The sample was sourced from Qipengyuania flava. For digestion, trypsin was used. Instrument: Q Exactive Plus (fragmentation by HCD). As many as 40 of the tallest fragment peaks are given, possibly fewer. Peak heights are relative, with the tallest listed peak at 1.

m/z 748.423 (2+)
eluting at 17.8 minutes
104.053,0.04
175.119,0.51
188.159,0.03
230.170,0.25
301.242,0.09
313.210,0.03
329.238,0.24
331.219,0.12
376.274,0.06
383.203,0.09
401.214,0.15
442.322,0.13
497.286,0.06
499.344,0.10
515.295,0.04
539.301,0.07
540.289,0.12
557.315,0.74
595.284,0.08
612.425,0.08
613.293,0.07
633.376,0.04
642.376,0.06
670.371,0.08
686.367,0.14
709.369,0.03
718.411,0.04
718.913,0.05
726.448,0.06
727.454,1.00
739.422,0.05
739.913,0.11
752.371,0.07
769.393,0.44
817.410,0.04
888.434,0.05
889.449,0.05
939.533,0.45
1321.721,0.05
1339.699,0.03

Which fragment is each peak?
175.119 (y1); 331.219 (y2); 557.315 (y4); 769.393 (y6); 329.238 (b1); 442.322 (b2); 499.344 (b3); 612.425 (b4); 727.454 (b5); 939.533 (b7); 1321.721 (b10); 313.210 (y2-H2O); 539.301 (y4-H2O); 540.289 (y4-NH3); 752.371 (y6-NH3); 301.242 (a1); 739.422 (parent-H2O++); 739.913 (parent-NH3++); 383.203 (int(PER)); 595.284 (int(PDPER)); 230.170 (cleaved tag)

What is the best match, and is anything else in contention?
[TMT6plex]-VLGIDPDPERR (confidence 0.99)

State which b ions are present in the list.
b1, b2, b3, b4, b5, b7 and b10.

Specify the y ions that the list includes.
y1, y2, y4 and y6.